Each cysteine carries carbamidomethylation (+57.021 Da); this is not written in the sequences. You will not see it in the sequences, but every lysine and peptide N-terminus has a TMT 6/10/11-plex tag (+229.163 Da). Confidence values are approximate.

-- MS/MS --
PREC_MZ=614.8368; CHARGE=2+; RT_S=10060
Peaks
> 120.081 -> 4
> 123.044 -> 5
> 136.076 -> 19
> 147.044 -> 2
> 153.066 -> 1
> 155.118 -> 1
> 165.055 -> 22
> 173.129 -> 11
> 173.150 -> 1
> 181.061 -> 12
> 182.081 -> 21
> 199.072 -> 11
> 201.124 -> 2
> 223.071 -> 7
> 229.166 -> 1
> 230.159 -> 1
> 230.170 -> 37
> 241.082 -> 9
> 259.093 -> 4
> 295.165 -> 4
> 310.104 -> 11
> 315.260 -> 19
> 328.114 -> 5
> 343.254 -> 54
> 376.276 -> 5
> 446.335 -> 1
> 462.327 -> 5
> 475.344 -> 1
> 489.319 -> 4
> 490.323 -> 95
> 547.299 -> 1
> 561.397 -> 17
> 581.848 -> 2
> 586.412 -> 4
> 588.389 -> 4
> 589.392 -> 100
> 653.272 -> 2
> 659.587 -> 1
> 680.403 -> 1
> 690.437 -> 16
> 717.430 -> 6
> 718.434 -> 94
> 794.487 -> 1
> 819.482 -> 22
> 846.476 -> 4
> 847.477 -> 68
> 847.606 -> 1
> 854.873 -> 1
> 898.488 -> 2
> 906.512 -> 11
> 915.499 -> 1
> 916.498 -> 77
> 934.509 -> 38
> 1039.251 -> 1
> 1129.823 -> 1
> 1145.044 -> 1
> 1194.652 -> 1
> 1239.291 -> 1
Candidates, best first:
1) IFVEESIY (prob. 99%)
Modified residues: only the fixed ones | Calculated mass: 1227.6590 Da | Error: +0.0 ppm | Explained intensity: 85% | Cleavages seen: 7 of 7 | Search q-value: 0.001
Fragment annotation: F immonium at 120.081; Y immonium at 136.076; internal-SI-CO at 173.129; y1 at 182.081; internal-SI at 201.124; cleaved tag at 230.170; internal-EE-H2O at 241.082; internal-EE at 259.093; y2 at 295.165; a1 at 315.260; b1 at 343.254; a2 at 462.327; b2 at 490.323; a3 at 561.397; b3 at 589.392; a4 at 690.437; b4 at 718.434; a5 at 819.482; b5 at 847.477; a6 at 906.512; b6-H2O at 916.498; b6 at 934.509

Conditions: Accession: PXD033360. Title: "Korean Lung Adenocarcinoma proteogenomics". Sample organism: Homo sapiens. Sample conditions: material: lung tissue; clinical group: never-smoker lung adenocarcinoma without EGFR or ALK alteration; extract: tryptic peptides, high-pH reversed-phase fraction, global proteome; fraction: 10. Protease for the digest: trypsin. Acquisition details: instrument Q Exactive, fragmentation HCD.